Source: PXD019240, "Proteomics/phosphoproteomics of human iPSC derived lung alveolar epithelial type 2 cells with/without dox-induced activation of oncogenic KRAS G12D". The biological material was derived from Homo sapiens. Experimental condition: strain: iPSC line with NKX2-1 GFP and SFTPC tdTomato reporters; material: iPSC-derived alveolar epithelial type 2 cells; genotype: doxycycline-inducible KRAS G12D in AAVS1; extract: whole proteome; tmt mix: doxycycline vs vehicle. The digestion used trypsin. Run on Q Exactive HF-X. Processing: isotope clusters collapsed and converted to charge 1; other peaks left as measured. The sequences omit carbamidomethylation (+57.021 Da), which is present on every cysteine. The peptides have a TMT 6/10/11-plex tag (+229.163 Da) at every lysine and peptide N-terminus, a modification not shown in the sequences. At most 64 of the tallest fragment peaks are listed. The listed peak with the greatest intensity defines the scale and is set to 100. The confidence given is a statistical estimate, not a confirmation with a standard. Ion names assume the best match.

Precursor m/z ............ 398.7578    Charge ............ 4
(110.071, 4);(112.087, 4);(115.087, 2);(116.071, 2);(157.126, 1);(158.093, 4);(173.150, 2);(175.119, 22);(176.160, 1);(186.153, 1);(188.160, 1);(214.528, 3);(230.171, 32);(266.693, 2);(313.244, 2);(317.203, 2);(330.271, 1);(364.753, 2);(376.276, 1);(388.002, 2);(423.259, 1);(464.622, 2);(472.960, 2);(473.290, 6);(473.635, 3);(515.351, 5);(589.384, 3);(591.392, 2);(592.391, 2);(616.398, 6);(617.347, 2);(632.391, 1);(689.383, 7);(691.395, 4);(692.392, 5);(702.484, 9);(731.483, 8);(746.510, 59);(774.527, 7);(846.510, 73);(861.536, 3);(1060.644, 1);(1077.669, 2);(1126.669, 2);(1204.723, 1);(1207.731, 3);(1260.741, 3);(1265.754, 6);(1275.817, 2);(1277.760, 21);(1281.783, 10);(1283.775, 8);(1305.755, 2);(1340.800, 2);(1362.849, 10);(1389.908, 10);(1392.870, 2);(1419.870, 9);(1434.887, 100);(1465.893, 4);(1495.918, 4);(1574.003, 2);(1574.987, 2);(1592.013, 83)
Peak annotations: precursor 1592.013, b4 846.510, y4 746.510, intact tag 230.171, y1 175.119, b3 731.483, y3-NH3 616.398, y2-NH3 515.351, y1-NH3 158.093, immonium R-NH3 112.087, y5 861.536, y7 1275.817, y4-H2O++ 364.753, b1 317.203, y2++ 266.693, b6 1060.644
Best hit: SGKDLTKR
Match probability: 0.99
Other possibilities: none
Formula: C61[13C]12H129N16[15N]3O19; Monoisotopic mass: 1591.0026 Da; Share of listed intensity explained: 52%; Bonds covered: 5 of 7; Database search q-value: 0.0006; Order not fixed by the main ion series: G2-K3, L5-T6